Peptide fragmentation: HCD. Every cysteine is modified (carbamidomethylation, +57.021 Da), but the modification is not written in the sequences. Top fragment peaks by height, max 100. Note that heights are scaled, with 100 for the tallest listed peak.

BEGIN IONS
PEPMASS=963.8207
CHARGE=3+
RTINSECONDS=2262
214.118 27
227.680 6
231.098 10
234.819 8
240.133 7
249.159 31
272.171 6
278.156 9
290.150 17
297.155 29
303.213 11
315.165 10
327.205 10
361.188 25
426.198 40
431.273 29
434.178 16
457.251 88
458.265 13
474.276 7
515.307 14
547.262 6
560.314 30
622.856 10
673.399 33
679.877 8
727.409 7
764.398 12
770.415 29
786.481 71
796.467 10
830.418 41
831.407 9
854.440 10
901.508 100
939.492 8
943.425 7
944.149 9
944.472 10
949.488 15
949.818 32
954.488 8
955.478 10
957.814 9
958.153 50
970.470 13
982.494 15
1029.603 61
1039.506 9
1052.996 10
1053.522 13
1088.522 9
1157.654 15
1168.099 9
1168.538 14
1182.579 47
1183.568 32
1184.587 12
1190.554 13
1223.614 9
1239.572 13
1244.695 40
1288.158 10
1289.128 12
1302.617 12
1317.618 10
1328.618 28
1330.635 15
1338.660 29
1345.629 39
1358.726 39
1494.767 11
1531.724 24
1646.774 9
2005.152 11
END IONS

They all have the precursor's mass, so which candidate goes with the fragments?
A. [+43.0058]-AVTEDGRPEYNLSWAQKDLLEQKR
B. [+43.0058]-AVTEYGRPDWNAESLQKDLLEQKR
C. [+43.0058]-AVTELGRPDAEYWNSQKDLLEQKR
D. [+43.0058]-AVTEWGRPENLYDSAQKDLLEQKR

Option C. Matched b and y ions per candidate: 14 for A, 14 for B, 26 for C and 15 for D.

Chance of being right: 99%
Peak assignments: 303.213 = y2 | 431.273 = y3 | 560.314 = y4 | 673.399 = y5 | 786.481 = y6 | 901.508 = y7 | 1029.603 = y8 | 515.307 = y8^2 | 1157.654 = y9 | 1244.695 = y10 | 622.856 = y10^2 | 1358.726 = y11 | 679.877 = y11^2 | 854.440 = y13^2 | 954.488 = y15^2 | 1223.614 = y20^2 | 1288.158 = y21^2 | 1338.660 = y22^2 | 214.118 = b2 | 315.165 = b3 | 770.415 = b7 | 982.494 = b9 | 1053.522 = b10 | 1182.579 = b11 | 1345.629 = b12 | 1531.724 = b13 | 764.398 = y12-NH3^2 | 297.155 = b3-H2O | 426.198 = b4-H2O | 1328.618 = b12-NH3 | 957.814 = prec-H2O^3 | 958.153 = prec-NH3^3 | 231.098 = TE internal